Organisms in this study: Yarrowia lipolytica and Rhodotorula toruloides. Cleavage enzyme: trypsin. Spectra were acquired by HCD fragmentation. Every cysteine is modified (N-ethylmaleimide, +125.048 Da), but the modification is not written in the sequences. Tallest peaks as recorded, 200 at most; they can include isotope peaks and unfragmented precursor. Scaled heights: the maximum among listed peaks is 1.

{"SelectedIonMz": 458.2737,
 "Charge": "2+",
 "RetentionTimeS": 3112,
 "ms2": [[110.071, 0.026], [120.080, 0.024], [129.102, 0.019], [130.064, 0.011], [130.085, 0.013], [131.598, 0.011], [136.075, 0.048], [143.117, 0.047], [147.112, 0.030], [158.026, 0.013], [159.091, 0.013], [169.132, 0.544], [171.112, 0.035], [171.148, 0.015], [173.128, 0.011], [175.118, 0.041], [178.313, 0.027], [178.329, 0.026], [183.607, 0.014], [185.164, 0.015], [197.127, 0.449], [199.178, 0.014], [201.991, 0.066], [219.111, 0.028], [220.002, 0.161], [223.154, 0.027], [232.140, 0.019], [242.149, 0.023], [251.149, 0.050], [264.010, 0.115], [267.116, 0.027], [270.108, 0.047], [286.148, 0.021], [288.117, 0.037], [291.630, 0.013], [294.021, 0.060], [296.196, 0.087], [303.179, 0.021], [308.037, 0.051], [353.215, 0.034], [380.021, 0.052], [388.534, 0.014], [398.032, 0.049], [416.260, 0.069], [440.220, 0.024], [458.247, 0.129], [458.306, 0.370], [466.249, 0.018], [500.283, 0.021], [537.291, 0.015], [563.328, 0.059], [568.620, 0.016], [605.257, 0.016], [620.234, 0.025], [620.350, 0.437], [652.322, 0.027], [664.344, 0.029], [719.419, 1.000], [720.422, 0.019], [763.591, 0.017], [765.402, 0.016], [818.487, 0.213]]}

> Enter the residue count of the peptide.
The peptide is 9 residues long.

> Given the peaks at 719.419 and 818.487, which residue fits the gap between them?
Taking the difference yields 99.068, in agreement with valine (V), residue mass 99.068.

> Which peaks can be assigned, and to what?
175.118 y1+; 232.140 y2+; 303.179 y3+; 416.260 y4+; 563.328 y5+; 620.350 y6+; 719.419 y7+; 818.487 y8+; 197.127 b2+; 296.196 b3+; 353.215 b4+; 500.283 b5+; 286.148 y3-NH3+; 169.132 a2+; 242.149 int. IAG; 120.080 immonium F; 720.422 y7+ isotope

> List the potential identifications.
{"PVVGFIAGR": "99%"}

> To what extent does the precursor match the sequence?
The expected m/z is 458.2742, making the error -1.0 ppm.